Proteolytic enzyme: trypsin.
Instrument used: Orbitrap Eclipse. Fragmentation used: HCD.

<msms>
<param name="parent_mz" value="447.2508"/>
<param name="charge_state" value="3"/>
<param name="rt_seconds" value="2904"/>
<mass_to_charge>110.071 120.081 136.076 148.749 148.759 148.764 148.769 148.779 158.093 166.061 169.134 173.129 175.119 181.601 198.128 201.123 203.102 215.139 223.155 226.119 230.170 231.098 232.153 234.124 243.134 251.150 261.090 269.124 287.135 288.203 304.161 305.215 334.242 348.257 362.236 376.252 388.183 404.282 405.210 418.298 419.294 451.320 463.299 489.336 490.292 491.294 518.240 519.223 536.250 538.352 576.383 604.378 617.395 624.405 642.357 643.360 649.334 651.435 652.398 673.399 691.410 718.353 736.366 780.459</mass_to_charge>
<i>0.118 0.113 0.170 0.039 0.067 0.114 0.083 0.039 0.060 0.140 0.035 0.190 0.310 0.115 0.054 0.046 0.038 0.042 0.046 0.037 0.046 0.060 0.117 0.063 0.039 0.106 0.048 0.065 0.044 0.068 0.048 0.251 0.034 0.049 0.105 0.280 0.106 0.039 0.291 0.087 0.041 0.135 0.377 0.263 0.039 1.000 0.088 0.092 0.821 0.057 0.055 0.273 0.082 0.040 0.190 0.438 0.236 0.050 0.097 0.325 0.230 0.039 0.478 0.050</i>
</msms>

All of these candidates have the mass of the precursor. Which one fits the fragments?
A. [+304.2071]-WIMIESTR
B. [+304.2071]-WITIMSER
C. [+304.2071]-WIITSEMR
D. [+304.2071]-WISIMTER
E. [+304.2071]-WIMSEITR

D

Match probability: 0.99
Fragment ions: 175.119 -> y1, 304.161 -> y2, 405.210 -> y3, 536.250 -> y4, 649.334 -> y5, 736.366 -> y6, 491.294 -> b1, 604.378 -> b2, 691.410 -> b3, 158.093 -> y1-NH3, 287.135 -> y2-NH3, 388.183 -> y3-NH3, 518.240 -> y4-H2O, 519.223 -> y4-NH3, 718.353 -> y6-H2O, 673.399 -> b3-H2O, 463.299 -> a1, 576.383 -> a2, 173.129 -> internal-IS-CO, 201.123 -> internal-IS, 203.102 -> internal-TE-CO, 231.098 -> internal-TE, 305.215 -> tag ion